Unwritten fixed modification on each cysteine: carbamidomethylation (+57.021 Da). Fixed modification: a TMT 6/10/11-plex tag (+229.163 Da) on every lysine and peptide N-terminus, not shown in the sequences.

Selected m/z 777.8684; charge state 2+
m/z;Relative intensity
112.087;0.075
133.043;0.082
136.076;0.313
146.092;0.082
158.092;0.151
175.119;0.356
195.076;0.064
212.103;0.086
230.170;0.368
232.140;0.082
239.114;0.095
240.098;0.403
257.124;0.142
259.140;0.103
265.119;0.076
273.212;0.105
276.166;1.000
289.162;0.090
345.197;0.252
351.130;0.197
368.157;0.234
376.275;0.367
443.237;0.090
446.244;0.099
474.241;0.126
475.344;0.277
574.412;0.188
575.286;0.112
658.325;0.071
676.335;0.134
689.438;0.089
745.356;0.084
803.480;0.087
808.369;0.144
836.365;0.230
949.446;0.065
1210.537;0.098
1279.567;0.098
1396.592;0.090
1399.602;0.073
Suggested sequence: DETTCISQDTR
How sure: very strong, 99%
Could also be: -
Precursor error: +1.8 ppm
Intensity explained: 52%
Bond coverage: 8 of 10
From protein: DIS3-like exonuclease 2 (DIS3L2, Q8IYB7)
Location: 212-222
Observed mass: 1553.722 Da
Order not shown by the fragments: S7-D9
Peak identities:
112.087,imm. R-NH3
133.043,imm. C(cam)
158.092,y1-NH3
175.119,y1
230.170,intact tag
259.140,y2-NH3
276.166,y2
345.197,b1
446.244,a2
474.241,b2
575.286,b3
658.325,b4-H2O
676.335,b4
808.369,a5
836.365,b5
949.446,b6
1210.537,y10
1279.567,b9

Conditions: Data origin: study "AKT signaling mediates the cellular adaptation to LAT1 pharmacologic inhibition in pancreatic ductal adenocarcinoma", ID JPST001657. The analysed material came from Homo sapiens. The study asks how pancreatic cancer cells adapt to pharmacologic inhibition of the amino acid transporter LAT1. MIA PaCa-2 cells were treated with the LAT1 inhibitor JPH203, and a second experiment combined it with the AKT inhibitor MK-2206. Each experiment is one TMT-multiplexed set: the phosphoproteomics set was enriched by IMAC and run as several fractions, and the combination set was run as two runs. The sample: strain: MIA PaCa-2; material: cells. Proteins were subjected to digestion with trypsin. The measurements were made on Q Exactive.